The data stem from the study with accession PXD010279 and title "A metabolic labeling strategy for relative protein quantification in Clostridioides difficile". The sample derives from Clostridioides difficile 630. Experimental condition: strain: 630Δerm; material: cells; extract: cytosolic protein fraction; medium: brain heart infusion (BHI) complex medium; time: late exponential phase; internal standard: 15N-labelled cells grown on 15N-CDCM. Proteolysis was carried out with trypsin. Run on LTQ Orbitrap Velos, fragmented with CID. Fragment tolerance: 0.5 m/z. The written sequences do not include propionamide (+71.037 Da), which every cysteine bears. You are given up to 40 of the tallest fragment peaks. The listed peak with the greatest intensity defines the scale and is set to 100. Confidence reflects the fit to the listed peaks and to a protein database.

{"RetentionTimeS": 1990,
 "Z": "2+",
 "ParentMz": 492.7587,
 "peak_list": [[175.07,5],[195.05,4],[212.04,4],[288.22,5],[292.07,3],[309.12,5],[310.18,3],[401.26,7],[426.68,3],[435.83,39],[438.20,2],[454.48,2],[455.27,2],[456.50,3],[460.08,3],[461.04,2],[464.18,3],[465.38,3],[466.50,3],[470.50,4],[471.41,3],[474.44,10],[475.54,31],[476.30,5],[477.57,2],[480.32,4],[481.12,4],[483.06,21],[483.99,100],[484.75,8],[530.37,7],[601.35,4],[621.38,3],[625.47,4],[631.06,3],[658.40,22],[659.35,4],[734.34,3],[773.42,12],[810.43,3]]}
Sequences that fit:
* NPDGAELIR, 0.99
PTMs: none
Molecular formula: C41H69N13O15
Theoretical neutral mass: 983.5036 Da
Error: -0.8 ppm
From protein: Argininosuccinate lyase (argH, Q182I5)
Precursor neutral mass: 983.503 Da
Order not fixed by the main ion series: none
Fragment annotation: 175.07 y1; 195.05 b2-NH3; 212.04 b2; 288.22 y2; 309.12 b3-H2O; 401.26 y3; 435.83 y8^2+; 438.20 b5-NH3; 455.27 b5; 483.99 precursor-H2O^2+; 530.37 y4; 601.35 y5; 658.40 y6; 659.35 y6 iso1; 773.42 y7; 810.43 b8